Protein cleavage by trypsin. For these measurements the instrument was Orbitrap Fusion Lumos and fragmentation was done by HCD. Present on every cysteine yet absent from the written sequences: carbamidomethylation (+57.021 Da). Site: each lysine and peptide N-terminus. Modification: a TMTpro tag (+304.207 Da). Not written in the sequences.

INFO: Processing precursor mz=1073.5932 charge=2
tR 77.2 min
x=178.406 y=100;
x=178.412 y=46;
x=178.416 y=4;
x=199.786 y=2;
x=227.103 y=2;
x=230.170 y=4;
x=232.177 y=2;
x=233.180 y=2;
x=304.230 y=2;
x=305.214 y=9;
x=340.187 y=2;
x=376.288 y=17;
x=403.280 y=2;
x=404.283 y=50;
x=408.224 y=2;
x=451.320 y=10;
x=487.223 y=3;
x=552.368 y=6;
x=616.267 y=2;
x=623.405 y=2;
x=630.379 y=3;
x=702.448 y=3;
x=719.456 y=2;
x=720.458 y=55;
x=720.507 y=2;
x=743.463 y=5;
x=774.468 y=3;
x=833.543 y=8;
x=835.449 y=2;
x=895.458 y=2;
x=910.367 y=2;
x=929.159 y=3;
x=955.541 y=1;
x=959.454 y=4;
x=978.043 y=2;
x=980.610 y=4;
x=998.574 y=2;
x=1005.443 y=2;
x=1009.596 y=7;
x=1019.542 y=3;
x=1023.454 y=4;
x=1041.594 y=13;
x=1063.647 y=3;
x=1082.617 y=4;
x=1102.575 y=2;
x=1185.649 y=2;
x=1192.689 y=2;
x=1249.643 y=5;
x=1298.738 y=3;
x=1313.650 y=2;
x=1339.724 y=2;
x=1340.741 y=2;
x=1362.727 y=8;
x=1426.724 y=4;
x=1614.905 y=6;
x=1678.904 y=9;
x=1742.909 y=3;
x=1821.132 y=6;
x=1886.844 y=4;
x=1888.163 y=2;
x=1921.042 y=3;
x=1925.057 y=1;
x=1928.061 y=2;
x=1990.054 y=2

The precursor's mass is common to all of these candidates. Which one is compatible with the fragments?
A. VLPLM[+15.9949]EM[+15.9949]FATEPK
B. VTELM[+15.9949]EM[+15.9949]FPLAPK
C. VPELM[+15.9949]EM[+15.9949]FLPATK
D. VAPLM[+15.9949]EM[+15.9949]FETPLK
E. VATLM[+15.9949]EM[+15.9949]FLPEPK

C. Matched b and y ion counts: 3 for A, 3 for B, 13 for C, 4 for D and 4 for E.

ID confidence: very strong, 99%
Peak labels: 451.320 y1, 552.368 y2, 623.405 y3, 720.458 y4, 833.543 y5, 980.610 y6, 1742.909 y12, 404.283 b1, 630.379 b3, 743.463 b4, 1019.542 b6, 1313.650 b8, 1426.724 b9, 702.448 y4-H2O, 1063.647 y7-CH4SO, 1192.689 y8-CH4SO, 1339.724 y9-CH4SO, 1678.904 y12-CH4SO, 955.541 b6-CH4SO, 1102.575 b7-CH4SO, 1249.643 b8-CH4SO, 1362.727 b9-CH4SO, 376.288 a1, 1041.594 parent-CH4SO 2+, 340.187 int PEL, 487.223 int PELM[+15.9949], 616.267 int PELM[+15.9949]E, 305.214 cleaved tag